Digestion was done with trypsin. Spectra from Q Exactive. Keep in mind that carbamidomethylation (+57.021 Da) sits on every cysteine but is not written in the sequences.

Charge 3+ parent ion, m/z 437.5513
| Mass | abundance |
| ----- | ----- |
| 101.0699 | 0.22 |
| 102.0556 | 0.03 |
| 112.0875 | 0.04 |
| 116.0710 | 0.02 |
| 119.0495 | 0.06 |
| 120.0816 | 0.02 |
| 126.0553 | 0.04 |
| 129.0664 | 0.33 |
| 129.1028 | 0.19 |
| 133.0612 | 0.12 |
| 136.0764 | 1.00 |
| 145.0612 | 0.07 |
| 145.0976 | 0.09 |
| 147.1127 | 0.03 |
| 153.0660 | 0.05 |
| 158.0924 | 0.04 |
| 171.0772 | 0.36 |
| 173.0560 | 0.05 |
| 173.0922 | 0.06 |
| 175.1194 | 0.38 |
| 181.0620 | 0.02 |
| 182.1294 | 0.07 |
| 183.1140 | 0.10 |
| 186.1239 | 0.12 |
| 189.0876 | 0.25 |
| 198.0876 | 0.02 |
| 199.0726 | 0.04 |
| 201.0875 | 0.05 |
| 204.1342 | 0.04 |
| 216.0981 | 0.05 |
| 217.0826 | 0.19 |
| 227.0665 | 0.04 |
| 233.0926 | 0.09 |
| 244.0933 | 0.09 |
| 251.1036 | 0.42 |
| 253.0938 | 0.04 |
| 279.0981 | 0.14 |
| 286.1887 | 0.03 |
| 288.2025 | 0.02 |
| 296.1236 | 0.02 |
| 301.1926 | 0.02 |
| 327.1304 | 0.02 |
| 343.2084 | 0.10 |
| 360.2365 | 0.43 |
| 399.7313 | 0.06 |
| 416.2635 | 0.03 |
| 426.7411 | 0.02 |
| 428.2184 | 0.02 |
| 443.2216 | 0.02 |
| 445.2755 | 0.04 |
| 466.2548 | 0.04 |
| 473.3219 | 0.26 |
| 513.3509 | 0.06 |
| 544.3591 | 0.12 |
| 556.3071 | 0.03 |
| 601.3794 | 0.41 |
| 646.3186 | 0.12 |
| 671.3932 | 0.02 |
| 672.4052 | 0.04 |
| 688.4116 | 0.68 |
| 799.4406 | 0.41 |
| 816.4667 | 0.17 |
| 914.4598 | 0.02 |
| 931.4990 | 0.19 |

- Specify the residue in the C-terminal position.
  The residue is arginine (R).

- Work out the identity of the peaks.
  101.0699 imm(Q); 112.0875 imm(R-NH3); 129.0664 int. GA; 136.0764 imm(Y); 145.0612 int. SG; 158.0924 y1-NH3; 175.1194 y1; 186.1239 int. GK; 189.0876 a2; 198.0876 int. QS-H2O; 199.0726 b2-H2O; 216.0981 int. QS; 217.0826 b2; 244.0933 int. DQ; 251.1036 int. DY-CO; 279.0981 int. DY; 286.1887 y2-NH3; 301.1926 y6++; 343.2084 y3-NH3; 360.2365 y3; 399.7313 y8-H2O++; 466.2548 y9++; 473.3219 y4; 544.3591 y5; 601.3794 y6; 688.4116 y7; 799.4406 y8-NH3; 816.4667 y8; 931.4990 y9

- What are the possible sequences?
  * TDYDQSGAIGKR | 99%

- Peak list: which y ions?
  y1, y3, y4, y5, y6, y7, y8 and y9.